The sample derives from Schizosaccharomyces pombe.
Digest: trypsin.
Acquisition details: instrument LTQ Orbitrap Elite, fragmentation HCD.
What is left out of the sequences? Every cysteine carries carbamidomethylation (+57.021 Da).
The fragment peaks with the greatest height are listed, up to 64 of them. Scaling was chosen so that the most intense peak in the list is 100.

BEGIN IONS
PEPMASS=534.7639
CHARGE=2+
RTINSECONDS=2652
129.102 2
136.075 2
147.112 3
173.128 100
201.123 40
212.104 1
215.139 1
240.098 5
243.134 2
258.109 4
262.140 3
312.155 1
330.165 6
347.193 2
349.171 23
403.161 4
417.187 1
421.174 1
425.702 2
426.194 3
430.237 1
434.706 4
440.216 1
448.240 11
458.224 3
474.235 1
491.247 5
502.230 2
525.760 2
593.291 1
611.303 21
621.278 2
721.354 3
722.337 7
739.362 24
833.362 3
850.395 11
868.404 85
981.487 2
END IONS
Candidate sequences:
- SLEQYVSDK | secure
Modifications: none
Chemical formula: C46H73N11O18
Monoisotopic mass: 1067.5135 Da
Mass error: -0.2 ppm
Protein match: Pre-mRNA-splicing factor ATP-dependent RNA helicase-like protein cdc28 (cdc28, Q10752)
Position in protein: 2-10
Organism: Schizosaccharomyces pombe
Observed mass: 1067.513 Da
Order not shown by the fragments: none
Peak assignments:
y1 147.112
y2 262.140
y3 349.171
y4 448.240
y5 611.303
y6 739.362
y7 868.404
y7++ 434.706
y8 981.487
y8++ 491.247
b2 201.123
b3 330.165
b4 458.224
y1-H2O 129.102
y5-H2O 593.291
y6-H2O 721.354
y6-NH3 722.337
y7-H2O 850.395
y7-H2O++ 425.702
y7-NH3++ 426.194
b3-H2O 312.155
b4-H2O 440.216
a2 173.128
prec-H2O++ 525.760
int. LE-CO 215.139
int. EQ-H2O 240.098
int. LE 243.134
int. EQ 258.109
int. EQY-H2O 403.161
int. EQY 421.174
imm Y 136.075